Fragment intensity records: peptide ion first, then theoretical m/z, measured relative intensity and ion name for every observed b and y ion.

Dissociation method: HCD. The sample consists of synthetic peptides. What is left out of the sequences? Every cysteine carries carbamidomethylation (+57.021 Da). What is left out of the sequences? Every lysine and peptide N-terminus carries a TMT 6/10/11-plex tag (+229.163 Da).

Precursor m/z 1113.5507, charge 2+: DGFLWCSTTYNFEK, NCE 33
(345.197, 62) <b1>
(376.276, 100) <y1>
(402.219, 41) <b2>
(505.318, 31) <y2>
(549.287, 100) <b3>
(652.387, 31) <y3>
(662.371, 97) <b4>
(766.430, 31) <y4>
(848.450, 34) <b5>
(929.493, 28) <y5>
(1008.481, 25) <b6>
(1030.541, 22) <y6>
(1131.588, 16) <y7>
(1196.561, 19) <b8>
(1218.620, 19) <y8>
(1297.608, 16) <b9>
(1378.651, 25) <y9>
(1564.730, 16) <y10>
(1574.715, 9) <b11>

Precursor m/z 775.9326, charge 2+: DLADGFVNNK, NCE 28
(345.197, 30) <b1>
(376.276, 14) <y1>
(458.281, 20) <b2>
(490.319, 11) <y2>
(529.318, 18) <b3>
(604.362, 21) <y3>
(644.345, 100) <b4>
(701.367, 6) <b5>
(703.430, 13) <y4>
(848.435, 14) <b6>
(850.498, 5) <y5>
(907.520, 70) <y6>
(947.504, 11) <b7>
(1022.547, 13) <y7>
(1061.547, 5) <b8>
(1093.584, 10) <y8>
(1175.589, 4) <b9>
(1206.668, 10) <y9>

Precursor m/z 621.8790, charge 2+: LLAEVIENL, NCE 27
(132.102, 5) <y1>
(246.145, 23) <y2>
(375.187, 8) <y3>
(456.338, 4) <b2>
(527.375, 5) <b3>
(656.418, 39) <b4>
(755.486, 100) <b5>
(868.570, 51) <b6>
(997.613, 38) <b7>
(1111.656, 4) <b8>

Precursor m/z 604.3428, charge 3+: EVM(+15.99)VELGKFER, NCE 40
(175.119, 100) <y1>
(226.119, 2) <y3^2+>
(304.162, 8) <y2>
(359.213, 87) <b1>
(404.748, 3) <y4^2+>
(433.258, 12) <y5^2+>
(451.230, 9) <y3>
(458.281, 65) <b2>
(489.800, 72) <y6^2+>
(554.322, 25) <y7^2+>
(603.856, 21) <y8^2+>
(605.317, 26) <b3>
(677.374, 2) <y9^2+>
(680.899, 7) <b8^2+>
(704.385, 10) <b4>
(726.908, 2) <y10^2+>
(754.433, 3) <b9^2+>
(808.488, 3) <y4>
(818.955, 5) <b10^2+>
(833.428, 10) <b5>
(865.509, 22) <y5>
(978.593, 16) <y6>
(1107.636, 20) <y7>
(1206.704, 13) <y8>

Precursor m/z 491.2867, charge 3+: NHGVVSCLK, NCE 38
(241.140, 45) <b2^2+>
(269.650, 100) <b3^2+>
(319.185, 30) <b4^2+>
(325.199, 2) <y3^2+>
(344.213, 11) <b1>
(368.719, 6) <b5^2+>
(376.276, 38) <y1>
(412.235, 2) <b6^2+>
(481.272, 8) <b2>
(489.360, 25) <y2>
(538.294, 31) <b3>
(637.362, 13) <b4>
(649.390, 12) <y3>
(736.422, 24) <y4>
(835.491, 6) <y5>

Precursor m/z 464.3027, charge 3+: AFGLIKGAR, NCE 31
(175.119, 30) <y1>
(301.207, 7) <b1>
(303.178, 3) <y3>
(330.721, 2) <y4^2+>
(387.263, 2) <y5^2+>
(443.805, 2) <y6^2+>
(448.276, 4) <b2>
(472.316, 6) <y7^2+>
(505.297, 12) <b3>
(544.865, 25) <b6^2+>
(545.850, 19) <y8^2+>
(573.376, 20) <b7^2+>
(608.895, 37) <b8^2+>
(618.381, 100) <b4>
(660.435, 2) <y4>
(731.465, 3) <b5>
(773.519, 1) <y5>
(943.625, 1) <y7>

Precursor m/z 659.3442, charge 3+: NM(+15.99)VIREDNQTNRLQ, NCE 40
(147.076, 34) <y1>
(260.160, 12) <y2>
(344.213, 28) <b1>
(416.262, 9) <y3>
(430.255, 4) <b5^2+>
(491.249, 15) <b2>
(530.305, 15) <y4>
(552.289, 24) <b7^2+>
(590.317, 16) <b3>
(609.311, 4) <b8^2+>
(631.352, 25) <y5>
(693.858, 4) <y11^2+>
(703.401, 6) <b4>
(723.864, 4) <b10^2+>
(743.392, 12) <y12^2+>
(759.411, 10) <y6>
(873.454, 100) <y7>
(988.481, 10) <y8>
(1117.523, 10) <y9>

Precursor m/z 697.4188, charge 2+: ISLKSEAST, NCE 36
(120.066, 5) <y1>
(207.098, 4) <y2>
(343.254, 58) <b1>
(430.286, 28) <b2>
(450.818, 30) <b4^2+>
(494.334, 17) <b5^2+>
(543.370, 15) <b3>
(558.855, 100) <b6^2+>
(594.374, 55) <b7^2+>
(637.890, 47) <b8^2+>
(851.467, 15) <y6>
(964.551, 10) <y7>
(1051.583, 39) <y8>

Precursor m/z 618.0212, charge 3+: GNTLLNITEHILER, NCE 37
(175.119, 24) <y1>
(287.192, 3) <b1>
(304.162, 6) <y2>
(334.198, 20) <y5^2+>
(398.719, 2) <y6^2+>
(401.235, 10) <b2>
(417.246, 23) <y3>
(449.243, 8) <y7^2+>
(502.282, 95) <b3>
(505.785, 3) <y8^2+>
(530.330, 29) <y4>
(562.807, 2) <y9^2+>
(615.366, 100) <b4>
(619.349, 2) <y10^2+>
(661.867, 3) <b10^2+>
(667.389, 42) <y5>
(718.409, 1) <b11^2+>
(728.450, 45) <b5>
(796.431, 29) <y6>
(842.493, 60) <b6>
(897.479, 60) <y7>
(955.577, 5) <b7>
(1010.563, 13) <y8>
(1056.625, 2) <b8>
(1124.606, 19) <y9>
(1185.668, 4) <b9>
(1237.690, 5) <y10>

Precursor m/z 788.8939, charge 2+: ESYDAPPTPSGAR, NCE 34
(175.119, 11) <y1>
(303.178, 2) <y3>
(359.213, 21) <b1>
(391.711, 1) <y8^2+>
(427.230, 3) <y9^2+>
(446.245, 10) <b2>
(487.262, 10) <y5>
(609.308, 7) <b3>
(685.363, 6) <y7>
(724.335, 100) <b4>
(782.416, 41) <y8>
(795.372, 43) <b5>
(853.453, 81) <y9>
(892.425, 4) <b6>
(968.480, 6) <y10>
(1090.525, 7) <b8>
(1131.543, 3) <y11>
(1218.575, 10) <y12>
(1402.669, 2) <b12>

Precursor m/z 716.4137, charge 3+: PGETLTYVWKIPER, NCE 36
(175.119, 100) <y1>
(384.244, 7) <b2>
(401.214, 41) <y3>
(513.287, 16) <b3>
(514.298, 16) <y4>
(529.321, 9) <y6^2+>
(578.856, 7) <y7^2+>
(614.335, 16) <b4>
(710.911, 5) <y9^2+>
(727.419, 23) <b5>
(817.471, 32) <b10^2+>
(817.977, 30) <y11^2+>
(828.466, 20) <b6>
(871.556, 11) <y5>
(874.013, 11) <b11^2+>
(987.061, 16) <b13^2+>
(991.530, 14) <b7>
(1057.636, 16) <y6>
(1090.598, 16) <b8>
(1156.704, 7) <y7>
(1276.677, 14) <b9>
(1319.767, 5) <y8>
(1420.815, 5) <y9>

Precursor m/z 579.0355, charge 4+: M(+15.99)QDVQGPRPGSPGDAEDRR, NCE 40
(166.114, 93) <y2^2+>
(175.119, 39) <y1>
(223.627, 35) <y3^2+>
(288.148, 3) <y4^2+>
(323.667, 100) <y5^2+>
(331.220, 12) <y2>
(377.206, 3) <b1>
(381.180, 4) <y6^2+>
(446.247, 3) <y3>
(458.218, 8) <y8^2+>
(470.568, 2) <y13^3+>
(489.575, 2) <y14^3+>
(501.734, 2) <y9^2+>
(505.264, 2) <b2>
(530.244, 4) <y10^2+>
(532.261, 3) <y15^3+>
(565.284, 23) <y16^3+>
(575.290, 5) <y4>
(578.771, 28) <y11^2+>
(603.626, 3) <y17^3+>
(620.291, 14) <b3>
(646.327, 11) <y5>
(699.854, 4) <b11^2+>
(719.360, 5) <b4>
(733.858, 4) <y14^2+>
(776.891, 1) <b13^2+>
(797.888, 2) <y15^2+>
(818.375, 2) <y7>
(834.404, 5) <b14^2+>
(847.418, 3) <b5>
(904.440, 1) <b6>
(904.935, 2) <y17^2+>
(915.428, 2) <y8>
(968.965, 3) <y18^2+>

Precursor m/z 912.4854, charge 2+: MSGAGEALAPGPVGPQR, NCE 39
(175.119, 44) <y1>
(303.178, 2) <y2>
(361.211, 87) <b1>
(400.230, 18) <y3>
(448.243, 47) <b2>
(457.252, 35) <y4>
(496.288, 4) <y10^2+>
(505.264, 41) <b3>
(556.320, 4) <y5>
(576.301, 36) <b4>
(633.323, 37) <b5>
(653.373, 17) <y6>
(710.394, 11) <y7>
(762.365, 88) <b6>
(807.447, 100) <y8>
(833.402, 95) <b7>
(878.484, 36) <y9>
(946.487, 75) <b8>
(991.568, 20) <y10>
(1017.524, 67) <b9>
(1062.605, 35) <y11>
(1171.598, 8) <b11>
(1191.648, 7) <y12>
(1248.670, 22) <y13>
(1319.707, 10) <y14>
(1367.719, 3) <b13>
(1376.728, 15) <y15>
(1463.760, 31) <y16>
(1649.852, 6) <b16>